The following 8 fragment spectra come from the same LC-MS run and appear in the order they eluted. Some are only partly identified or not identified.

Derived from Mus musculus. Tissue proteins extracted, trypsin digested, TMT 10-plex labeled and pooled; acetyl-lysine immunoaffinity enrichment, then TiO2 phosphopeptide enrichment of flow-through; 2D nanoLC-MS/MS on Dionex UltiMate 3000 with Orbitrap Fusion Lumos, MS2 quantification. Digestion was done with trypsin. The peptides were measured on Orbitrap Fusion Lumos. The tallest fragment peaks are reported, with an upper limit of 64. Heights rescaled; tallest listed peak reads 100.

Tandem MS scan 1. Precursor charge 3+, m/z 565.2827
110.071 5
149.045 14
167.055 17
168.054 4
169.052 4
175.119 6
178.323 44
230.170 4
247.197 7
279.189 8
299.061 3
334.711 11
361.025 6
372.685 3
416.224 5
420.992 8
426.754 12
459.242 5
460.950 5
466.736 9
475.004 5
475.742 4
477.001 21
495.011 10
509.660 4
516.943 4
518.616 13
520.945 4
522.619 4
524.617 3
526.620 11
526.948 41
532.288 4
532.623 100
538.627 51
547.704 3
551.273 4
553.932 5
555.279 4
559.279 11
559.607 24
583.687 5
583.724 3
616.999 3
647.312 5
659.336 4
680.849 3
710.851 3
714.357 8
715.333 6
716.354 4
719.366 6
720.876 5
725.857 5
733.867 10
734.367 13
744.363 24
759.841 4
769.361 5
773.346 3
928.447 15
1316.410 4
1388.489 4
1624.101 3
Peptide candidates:
- [TMT6plex]-GRRS[Phospho]PSPGSSPSGR, 90%
What each peak is: p-H3PO4³⁺ 532.623; y8 744.363; p-NH3³⁺ 559.607; y10 928.447; b6-H3PO4²⁺ 426.754; b4-H3PO4²⁺ 334.711; p-H2O³⁺ 559.279; b6-H2O²⁺ 466.736; y1 175.119; y4 416.224; y7 647.312; cleaved tag 230.170; b6²⁺ 475.742; y8²⁺ 372.685

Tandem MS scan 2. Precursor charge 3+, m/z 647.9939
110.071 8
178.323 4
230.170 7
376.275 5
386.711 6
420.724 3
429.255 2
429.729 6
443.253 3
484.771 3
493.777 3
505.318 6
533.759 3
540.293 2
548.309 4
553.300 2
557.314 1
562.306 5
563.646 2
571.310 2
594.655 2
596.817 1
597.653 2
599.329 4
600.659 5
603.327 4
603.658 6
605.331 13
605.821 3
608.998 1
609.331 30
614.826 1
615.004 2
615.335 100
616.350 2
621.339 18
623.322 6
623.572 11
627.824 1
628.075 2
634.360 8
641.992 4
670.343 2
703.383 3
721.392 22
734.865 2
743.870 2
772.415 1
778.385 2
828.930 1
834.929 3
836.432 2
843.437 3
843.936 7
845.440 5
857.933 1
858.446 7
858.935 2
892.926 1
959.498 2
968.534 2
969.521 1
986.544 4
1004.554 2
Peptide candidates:
- [TMT6plex]-ERTSS[Phospho]LTHSEEK[TMT6plex], 65%
- [TMT6plex]-ERTS[Phospho]SLTHSEEK[TMT6plex], 25%
- [TMT6plex]-ERT[Phospho]SSLTHSEEK[TMT6plex], 10%
What each peak is, taking the likeliest candidate: p-H3PO4³⁺ 615.335; y4 721.392; y3 634.360; imm H 110.071; cleaved tag 230.170; y5 858.446; y5²⁺ 429.729; y2 505.318; b5-H3PO4²⁺ 386.711; y1 376.275; b8-H3PO4²⁺ 562.306; p-H2O³⁺ 641.992; b7-H3PO4 986.544; b3-NH3 599.329; y4-H2O 703.383; y5-H2O²⁺ 420.724; b6-H3PO4²⁺ 443.253; b7-H3PO4²⁺ 493.777; b9-H3PO4²⁺ 605.821; b7-H2O²⁺ 533.759; y8-H3PO4²⁺ 571.310; y6 959.498; y3-H2O 616.350; b10-H3PO4²⁺ 670.343; b11-H3PO4²⁺ 734.865; b5-H3PO4 772.415; y9-H3PO4²⁺ 614.826

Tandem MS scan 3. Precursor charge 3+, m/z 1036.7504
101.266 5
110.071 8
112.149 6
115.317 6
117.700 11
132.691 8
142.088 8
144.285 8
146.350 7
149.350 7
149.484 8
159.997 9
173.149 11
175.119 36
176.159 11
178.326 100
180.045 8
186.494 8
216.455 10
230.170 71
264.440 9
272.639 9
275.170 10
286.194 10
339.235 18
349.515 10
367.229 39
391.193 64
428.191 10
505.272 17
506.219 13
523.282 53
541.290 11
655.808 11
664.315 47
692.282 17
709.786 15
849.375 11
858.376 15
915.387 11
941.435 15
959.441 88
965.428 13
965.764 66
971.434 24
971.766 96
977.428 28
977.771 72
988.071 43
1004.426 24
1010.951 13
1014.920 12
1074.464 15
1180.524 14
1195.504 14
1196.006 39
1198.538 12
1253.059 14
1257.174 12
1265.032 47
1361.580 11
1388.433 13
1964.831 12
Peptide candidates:
- [TMT6plex]-HSS[Phospho]PHQS[Phospho]EDEEEPRDGPLGEDSER, 80%
- [TMT6plex]-HS[Phospho]SPHQS[Phospho]EDEEEPRDGPLGEDSER, 5%
What each peak is, taking the likeliest candidate: y9 959.441; cleaved tag 230.170; y3 391.193; b3-H3PO4 523.282; y12²⁺ 664.315; b1 367.229; y1 175.119; a1 339.235; y6 692.282; y10 1074.464; y9-H2O 941.435; y21-H3PO4²⁺ 1195.504; y4 506.219; y16²⁺ 915.387; b5²⁺ 428.191; imm H 110.071

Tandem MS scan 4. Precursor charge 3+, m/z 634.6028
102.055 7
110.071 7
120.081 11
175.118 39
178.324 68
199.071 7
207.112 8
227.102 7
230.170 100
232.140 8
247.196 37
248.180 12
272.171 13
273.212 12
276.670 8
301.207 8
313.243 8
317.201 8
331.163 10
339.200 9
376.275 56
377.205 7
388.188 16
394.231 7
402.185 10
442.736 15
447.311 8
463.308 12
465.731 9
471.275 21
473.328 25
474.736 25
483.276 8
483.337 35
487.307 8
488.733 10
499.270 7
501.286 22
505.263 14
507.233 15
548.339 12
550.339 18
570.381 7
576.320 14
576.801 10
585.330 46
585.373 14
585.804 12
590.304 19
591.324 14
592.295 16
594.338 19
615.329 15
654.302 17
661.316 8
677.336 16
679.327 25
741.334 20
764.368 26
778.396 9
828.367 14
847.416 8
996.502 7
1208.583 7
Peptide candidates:
- [TMT6plex]-M[Oxidation]QSSVS[Phospho]ESSFQM[Oxidation]GR, 95%
What each peak is: cleaved tag 230.170; y1 175.118; y7-CH4SO 764.368; b4 679.327; y6 741.334; y5-CH4SO 590.304; y5 654.302; y6-CH4SO 677.336; b3 592.295; y4 507.233; b4-CH4SO 615.329; b2 505.263; y7 828.367; imm F 120.081; b5 778.396; b6-H3PO4 847.416; b4-H2O 661.316; y2 232.140; b1 377.205; imm E 102.055

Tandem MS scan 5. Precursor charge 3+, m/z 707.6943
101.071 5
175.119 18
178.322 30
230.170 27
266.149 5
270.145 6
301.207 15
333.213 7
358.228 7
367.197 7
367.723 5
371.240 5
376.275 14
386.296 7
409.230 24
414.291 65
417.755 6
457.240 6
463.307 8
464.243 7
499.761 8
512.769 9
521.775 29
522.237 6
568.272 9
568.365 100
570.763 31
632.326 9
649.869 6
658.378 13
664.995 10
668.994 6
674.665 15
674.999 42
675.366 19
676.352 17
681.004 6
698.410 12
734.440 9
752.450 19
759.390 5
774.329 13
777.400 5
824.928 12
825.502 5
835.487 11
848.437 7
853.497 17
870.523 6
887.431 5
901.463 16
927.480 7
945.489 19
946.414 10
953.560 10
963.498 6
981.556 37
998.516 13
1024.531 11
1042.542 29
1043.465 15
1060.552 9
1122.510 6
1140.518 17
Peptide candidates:
- [TMT6plex]-ALPGPSTQPPATPTS[Phospho]PHR, 95%
What each peak is: b4 568.365; b2 414.291; b8 981.556; y10²⁺ 570.763; y10-H3PO4²⁺ 521.775; y10-H3PO4 1042.542; cleaved tag 230.170; y3 409.230; b6 752.450; y9-H3PO4 945.489; y1 175.119; y10 1140.518; b7 853.497; y6-H3PO4 676.352; b1 301.207; y9 1043.465; y6 774.329; b7-H2O 835.487; y8 946.414; a8 953.560; b6-H2O 734.440; int PGPSTQ 568.272; int PPAT 367.197; y8-H3PO4 848.437; a2 386.296; y10-H2O 1122.510; y9²⁺ 522.237; int PAT 270.145; int PPA 266.149; y7-H3PO4 777.400; imm Q 101.071; a7 825.502

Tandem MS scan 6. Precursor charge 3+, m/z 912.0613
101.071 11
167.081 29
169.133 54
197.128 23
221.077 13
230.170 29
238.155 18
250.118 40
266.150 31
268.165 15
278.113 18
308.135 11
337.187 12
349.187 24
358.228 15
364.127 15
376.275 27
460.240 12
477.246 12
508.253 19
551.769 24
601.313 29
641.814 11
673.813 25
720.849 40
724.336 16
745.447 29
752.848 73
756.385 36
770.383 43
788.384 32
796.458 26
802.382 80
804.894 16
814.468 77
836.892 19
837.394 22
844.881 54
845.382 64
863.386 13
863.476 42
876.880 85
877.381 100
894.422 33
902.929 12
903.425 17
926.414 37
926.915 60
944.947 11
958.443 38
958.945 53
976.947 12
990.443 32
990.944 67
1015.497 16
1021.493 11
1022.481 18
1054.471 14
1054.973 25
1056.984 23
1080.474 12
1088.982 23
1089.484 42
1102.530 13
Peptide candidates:
- [TMT6plex]-QGADREESPM[Oxidation]TGVC[Methylthio]VQQS[Phospho]PVASS, 99%
What each peak is: b14²⁺+i 877.381; b14²⁺ 876.880; b13²⁺ 802.382; b12²⁺ 752.848; b16²⁺+i 990.944; b15²⁺+i 926.915; b18-H3PO4²⁺+i 1089.484; b15²⁺ 926.414; b16²⁺ 990.443; cleaved tag 230.170; b4 601.313; b17²⁺+i 1054.973; b10²⁺ 673.813; b8²⁺ 551.769; b18-H3PO4²⁺ 1088.982; b7²⁺ 508.253; b7 1015.497; b11²⁺ 724.336; int PVA 268.165; int S[Phospho]PV 364.127; b1 358.228; b17²⁺ 1054.471; b8 1102.530; y5 460.240; imm Q 101.071

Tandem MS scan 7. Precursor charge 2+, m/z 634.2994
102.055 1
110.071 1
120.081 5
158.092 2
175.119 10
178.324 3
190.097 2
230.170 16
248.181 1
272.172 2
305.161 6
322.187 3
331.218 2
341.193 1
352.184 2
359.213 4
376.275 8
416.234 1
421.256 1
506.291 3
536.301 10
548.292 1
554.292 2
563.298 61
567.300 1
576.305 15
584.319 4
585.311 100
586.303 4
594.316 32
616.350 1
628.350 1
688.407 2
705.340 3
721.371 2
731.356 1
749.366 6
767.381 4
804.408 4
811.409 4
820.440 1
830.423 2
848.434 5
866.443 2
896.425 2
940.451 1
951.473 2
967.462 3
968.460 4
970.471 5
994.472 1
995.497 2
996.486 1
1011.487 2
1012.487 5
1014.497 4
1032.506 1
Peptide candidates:
- [TMT6plex]-EGTS[Phospho]YVFR, 60%
- [TMT6plex]-EGT[Phospho]SYVFR, 35%
What each peak is, taking the likeliest candidate: p-H3PO4²⁺ 585.311; cleaved tag 230.170; y1 175.119; b5-H3PO4 749.366; y2-NH3 305.161; b6-H3PO4 848.434; imm F 120.081; b4-H3PO4 586.303; b1 359.213; y7-H3PO4 811.409; y4 584.319; y2 322.187; y1-NH3 158.092; a1 331.218; b7-H3PO4 995.497; imm E 102.055; y3 421.256; b2 416.234

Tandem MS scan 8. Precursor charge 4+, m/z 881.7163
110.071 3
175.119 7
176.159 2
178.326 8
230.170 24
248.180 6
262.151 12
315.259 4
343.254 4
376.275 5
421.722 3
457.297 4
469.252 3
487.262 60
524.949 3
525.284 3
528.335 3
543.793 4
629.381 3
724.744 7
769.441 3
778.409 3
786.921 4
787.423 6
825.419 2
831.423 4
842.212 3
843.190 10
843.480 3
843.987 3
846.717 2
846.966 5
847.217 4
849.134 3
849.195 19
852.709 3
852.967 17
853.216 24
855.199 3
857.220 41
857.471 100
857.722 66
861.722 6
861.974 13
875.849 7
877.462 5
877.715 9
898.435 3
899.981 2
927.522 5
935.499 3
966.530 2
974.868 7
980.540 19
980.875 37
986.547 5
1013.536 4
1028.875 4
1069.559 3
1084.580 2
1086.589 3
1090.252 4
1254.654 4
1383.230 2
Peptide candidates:
- [TMT6plex]-LNATAS[Phospho]LEQDK[TMT6plex]IEPPRAPRPQADPSAGR, 80%
- [TMT6plex]-LNAT[Phospho]ASLEQDK[TMT6plex]IEPPRAPRPQADPSAGR, 5%
What each peak is, taking the likeliest candidate: p-H3PO4⁴⁺+i 857.471; p-H3PO4⁴⁺+2i 857.722; y5 487.262; p-H3PO4⁴⁺ 857.220; cleaved tag 230.170; p-NH3⁴⁺+i 877.715; y18³⁺ 724.744; y1 175.119; y15²⁺+i 787.423; b13-H3PO4²⁺ 927.522; p-NH3⁴⁺ 877.462; b10-H3PO4 1254.654; b2 457.297; a1 315.259; y15²⁺ 786.921; b1 343.254; y5-H2O 469.252; y15³⁺+i 525.284; b4 629.381; y15-NH3²⁺ 778.409; y15³⁺ 524.949; y9 898.435; b6-H3PO4 769.441; b3 528.335